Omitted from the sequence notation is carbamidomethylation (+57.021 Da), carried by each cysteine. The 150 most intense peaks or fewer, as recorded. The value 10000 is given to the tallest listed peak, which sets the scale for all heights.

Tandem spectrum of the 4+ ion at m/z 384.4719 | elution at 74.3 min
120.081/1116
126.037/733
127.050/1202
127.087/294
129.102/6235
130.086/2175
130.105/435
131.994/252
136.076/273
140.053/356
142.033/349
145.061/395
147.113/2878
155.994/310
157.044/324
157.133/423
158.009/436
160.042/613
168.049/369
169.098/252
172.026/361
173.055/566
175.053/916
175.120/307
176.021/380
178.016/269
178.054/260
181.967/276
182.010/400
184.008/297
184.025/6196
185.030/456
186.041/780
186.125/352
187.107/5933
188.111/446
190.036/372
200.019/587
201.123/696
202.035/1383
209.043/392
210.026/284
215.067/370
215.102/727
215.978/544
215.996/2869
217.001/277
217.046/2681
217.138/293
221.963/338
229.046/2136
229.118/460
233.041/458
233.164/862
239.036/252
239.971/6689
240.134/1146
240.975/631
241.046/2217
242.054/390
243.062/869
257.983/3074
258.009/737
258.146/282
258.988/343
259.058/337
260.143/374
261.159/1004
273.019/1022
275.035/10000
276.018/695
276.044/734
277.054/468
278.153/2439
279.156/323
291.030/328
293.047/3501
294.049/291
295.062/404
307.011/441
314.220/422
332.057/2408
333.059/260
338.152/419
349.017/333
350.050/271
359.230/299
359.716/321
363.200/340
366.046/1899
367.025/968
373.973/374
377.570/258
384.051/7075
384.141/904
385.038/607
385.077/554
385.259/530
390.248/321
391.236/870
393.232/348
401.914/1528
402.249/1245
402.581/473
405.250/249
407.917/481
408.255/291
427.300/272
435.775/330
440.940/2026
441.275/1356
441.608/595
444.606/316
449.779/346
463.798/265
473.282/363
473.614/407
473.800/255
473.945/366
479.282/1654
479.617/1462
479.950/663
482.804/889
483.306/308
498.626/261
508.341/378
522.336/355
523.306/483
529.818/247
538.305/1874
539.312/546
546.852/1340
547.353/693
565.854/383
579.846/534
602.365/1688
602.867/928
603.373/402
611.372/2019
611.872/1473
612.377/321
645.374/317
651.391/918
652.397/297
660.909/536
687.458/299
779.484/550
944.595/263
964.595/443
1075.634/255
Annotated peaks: 120.081 -> immonium F | 129.102 -> y_1-18 | 130.086 -> y_1-17 | 130.105 -> y_1-18+i | 147.113 -> y_1 | 215.067 -> b_2 | 260.143 -> y_2-18 | 278.153 -> y_2 | 279.156 -> y_2+i | 314.220 -> internal-KGK | 359.716 -> y_12^4 | 390.248 -> y_6^2 | 391.236 -> y_3 | 407.917 -> y_10^3 | 408.255 -> y_10^3+i | 427.300 -> internal-GKKI | 440.940 -> y_11^3 | 441.275 -> y_11^3+i | 441.608 -> y_11^3+2i | 479.282 -> y_12^3 | 479.617 -> y_12^3+i | 479.950 -> y_12^3+2i | 482.804 -> y_8^2 | 483.306 -> y_8^2+i | 538.305 -> y_4 | 539.312 -> y_4+i | 546.852 -> y_9^2 | 547.353 -> y_9^2+i | 602.365 -> y_10-18^2 | 602.867 -> y_10-18^2+i | 603.373 -> y_10-18^2+2i | 611.372 -> y_10^2 | 611.872 -> y_10^2+i | 612.377 -> y_10^2+2i | 651.391 -> y_5 | 652.397 -> y_5+i | 660.909 -> y_11^2 | 779.484 -> y_6 | 964.595 -> y_8
Peptide call: [+42.0106]-GDVEKGKKIFIMK (confidence 0.99)
PTMs: acetylation on the N-terminus
Calculated monoisotopic mass: 1533.8589 Da
Share of listed intensity explained: 29%
Bonds covered: 11 of 12
Source protein: Cytochrome c (CYCS, P99999)
Protein positions: 2-14
Order not shown by the fragments: G6-K7

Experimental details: Organisms in this study: Homo sapiens and Mus musculus. The proteins were cleaved with trypsin. Acquisition instrument: Q Exactive.